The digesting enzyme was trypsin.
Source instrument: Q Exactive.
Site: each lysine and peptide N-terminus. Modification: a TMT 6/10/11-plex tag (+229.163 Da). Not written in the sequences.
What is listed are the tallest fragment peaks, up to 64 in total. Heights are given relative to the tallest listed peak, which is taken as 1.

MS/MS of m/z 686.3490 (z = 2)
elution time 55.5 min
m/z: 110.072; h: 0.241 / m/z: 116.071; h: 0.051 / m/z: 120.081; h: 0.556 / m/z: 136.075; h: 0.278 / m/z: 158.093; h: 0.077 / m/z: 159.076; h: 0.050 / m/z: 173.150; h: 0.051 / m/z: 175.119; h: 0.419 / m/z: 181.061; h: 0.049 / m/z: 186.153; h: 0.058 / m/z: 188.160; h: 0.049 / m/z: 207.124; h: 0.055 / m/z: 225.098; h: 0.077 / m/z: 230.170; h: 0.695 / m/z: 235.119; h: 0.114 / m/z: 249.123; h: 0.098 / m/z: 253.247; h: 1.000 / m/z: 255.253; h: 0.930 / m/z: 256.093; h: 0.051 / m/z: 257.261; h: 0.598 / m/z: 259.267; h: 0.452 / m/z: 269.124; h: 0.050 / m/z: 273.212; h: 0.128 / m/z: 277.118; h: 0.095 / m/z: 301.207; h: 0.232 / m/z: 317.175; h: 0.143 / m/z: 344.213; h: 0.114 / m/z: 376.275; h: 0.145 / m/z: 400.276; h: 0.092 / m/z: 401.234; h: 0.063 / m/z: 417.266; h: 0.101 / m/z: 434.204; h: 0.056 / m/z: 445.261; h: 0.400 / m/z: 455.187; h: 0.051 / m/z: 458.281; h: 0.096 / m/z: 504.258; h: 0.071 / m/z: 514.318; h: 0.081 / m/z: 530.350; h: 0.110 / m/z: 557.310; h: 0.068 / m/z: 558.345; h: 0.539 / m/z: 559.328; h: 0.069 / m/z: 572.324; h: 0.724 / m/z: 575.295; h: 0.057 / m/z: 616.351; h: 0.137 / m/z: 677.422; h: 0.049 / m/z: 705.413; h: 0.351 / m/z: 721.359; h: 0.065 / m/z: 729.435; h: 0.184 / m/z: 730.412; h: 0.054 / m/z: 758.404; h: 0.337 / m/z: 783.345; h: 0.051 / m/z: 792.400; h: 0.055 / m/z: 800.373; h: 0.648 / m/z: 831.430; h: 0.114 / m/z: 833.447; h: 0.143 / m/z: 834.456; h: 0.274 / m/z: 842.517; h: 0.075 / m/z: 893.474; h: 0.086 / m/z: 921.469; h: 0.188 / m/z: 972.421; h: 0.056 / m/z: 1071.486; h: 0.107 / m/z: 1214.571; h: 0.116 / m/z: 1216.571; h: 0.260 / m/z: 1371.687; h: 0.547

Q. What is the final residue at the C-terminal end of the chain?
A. R, that is, arginine.

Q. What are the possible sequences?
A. AVGDWYFER (near certain)

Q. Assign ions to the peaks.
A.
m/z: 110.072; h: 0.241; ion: unknown / m/z: 116.071; h: 0.051; ion: unknown / m/z: 120.081; h: 0.556; ion: F immonium / m/z: 136.075; h: 0.278; ion: Y immonium / m/z: 158.093; h: 0.077; ion: y1-NH3 / m/z: 159.076; h: 0.050; ion: unknown / m/z: 173.150; h: 0.051; ion: unknown / m/z: 175.119; h: 0.419; ion: y1 / m/z: 181.061; h: 0.049; ion: unknown / m/z: 186.153; h: 0.058; ion: unknown / m/z: 188.160; h: 0.049; ion: unknown / m/z: 207.124; h: 0.055; ion: unknown / m/z: 225.098; h: 0.077; ion: unknown / m/z: 230.170; h: 0.695; ion: cleaved tag / m/z: 235.119; h: 0.114; ion: unknown / m/z: 249.123; h: 0.098; ion: unknown / m/z: 253.247; h: 1.000; ion: unknown / m/z: 255.253; h: 0.930; ion: unknown / m/z: 256.093; h: 0.051; ion: unknown / m/z: 257.261; h: 0.598; ion: unknown / m/z: 259.267; h: 0.452; ion: unknown / m/z: 269.124; h: 0.050; ion: unknown / m/z: 273.212; h: 0.128; ion: a1 / m/z: 277.118; h: 0.095; ion: unknown / m/z: 301.207; h: 0.232; ion: b1 / m/z: 317.175; h: 0.143; ion: unknown / m/z: 344.213; h: 0.114; ion: unknown / m/z: 376.275; h: 0.145; ion: unknown / m/z: 400.276; h: 0.092; ion: b2 / m/z: 401.234; h: 0.063; ion: unknown / m/z: 417.266; h: 0.101; ion: unknown / m/z: 434.204; h: 0.056; ion: y3-NH3 / m/z: 445.261; h: 0.400; ion: unknown / m/z: 455.187; h: 0.051; ion: unknown / m/z: 458.281; h: 0.096; ion: unknown / m/z: 504.258; h: 0.071; ion: unknown / m/z: 514.318; h: 0.081; ion: unknown / m/z: 530.350; h: 0.110; ion: unknown / m/z: 557.310; h: 0.068; ion: unknown / m/z: 558.345; h: 0.539; ion: unknown / m/z: 559.328; h: 0.069; ion: unknown / m/z: 572.324; h: 0.724; ion: b4 / m/z: 575.295; h: 0.057; ion: unknown / m/z: 616.351; h: 0.137; ion: unknown / m/z: 677.422; h: 0.049; ion: unknown / m/z: 705.413; h: 0.351; ion: unknown / m/z: 721.359; h: 0.065; ion: unknown / m/z: 729.435; h: 0.184; ion: unknown / m/z: 730.412; h: 0.054; ion: a5 / m/z: 758.404; h: 0.337; ion: b5 / m/z: 783.345; h: 0.051; ion: y5-NH3 / m/z: 792.400; h: 0.055; ion: unknown / m/z: 800.373; h: 0.648; ion: y5 / m/z: 831.430; h: 0.114; ion: unknown / m/z: 833.447; h: 0.143; ion: unknown / m/z: 834.456; h: 0.274; ion: unknown / m/z: 842.517; h: 0.075; ion: unknown / m/z: 893.474; h: 0.086; ion: a6 / m/z: 921.469; h: 0.188; ion: b6 / m/z: 972.421; h: 0.056; ion: y7 / m/z: 1071.486; h: 0.107; ion: y8 / m/z: 1214.571; h: 0.116; ion: unknown / m/z: 1216.571; h: 0.260; ion: unknown / m/z: 1371.687; h: 0.547; ion: precursor

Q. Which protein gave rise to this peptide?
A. Pectin acetylesterase (KIW84_043262, A0A9D4XHF5, Pisum sativum), residues 363 to 371.

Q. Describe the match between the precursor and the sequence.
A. The mass error is +0.9 ppm, as the calculated m/z is 686.3484.